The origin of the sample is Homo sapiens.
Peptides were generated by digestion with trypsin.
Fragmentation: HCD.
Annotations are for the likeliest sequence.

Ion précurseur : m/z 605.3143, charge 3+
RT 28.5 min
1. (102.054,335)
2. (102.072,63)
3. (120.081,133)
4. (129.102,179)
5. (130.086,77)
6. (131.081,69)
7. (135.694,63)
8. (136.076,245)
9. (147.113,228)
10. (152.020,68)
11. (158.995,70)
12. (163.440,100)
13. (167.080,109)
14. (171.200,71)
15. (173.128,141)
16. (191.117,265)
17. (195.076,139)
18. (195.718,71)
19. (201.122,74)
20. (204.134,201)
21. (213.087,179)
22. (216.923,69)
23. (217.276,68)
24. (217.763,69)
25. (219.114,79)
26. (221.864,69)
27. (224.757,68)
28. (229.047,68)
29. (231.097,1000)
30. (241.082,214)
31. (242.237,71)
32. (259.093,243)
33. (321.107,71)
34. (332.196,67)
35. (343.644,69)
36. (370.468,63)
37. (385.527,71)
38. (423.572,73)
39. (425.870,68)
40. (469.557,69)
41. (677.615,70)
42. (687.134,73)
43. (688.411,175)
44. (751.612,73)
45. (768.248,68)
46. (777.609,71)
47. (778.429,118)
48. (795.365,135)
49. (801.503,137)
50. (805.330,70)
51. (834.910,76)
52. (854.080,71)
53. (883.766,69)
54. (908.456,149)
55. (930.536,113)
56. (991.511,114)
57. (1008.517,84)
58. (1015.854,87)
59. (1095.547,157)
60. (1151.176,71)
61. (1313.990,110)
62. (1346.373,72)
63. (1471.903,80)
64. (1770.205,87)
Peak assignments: [(147.113, "y1 +K"), (204.134, "y2 +G"), (332.196, "y3 +Q"), (688.411, "y6 +TRV"), (801.503, "y7 +L"), (930.536, "y8 +E"), (778.429, "y13++"), (259.093, "b2 +EE"), (129.102, "y1-H2O"), (130.086, "y1-NH3"), (241.082, "b2-H2O"), (102.054, "a1"), (231.097, "a2")]
Peptide: EEPGRWEELTRVQGK - 99%
Mods: none
Calculated mass: 1812.9119 Da
Matched intensity: 40%
From protein: Neural cell adhesion molecule L1-like protein (CHL1, O00533)
Species: Homo sapiens
Neutral mass: 1812.921 Da
Order not fixed by the main ion series: P3-E7, T10-V12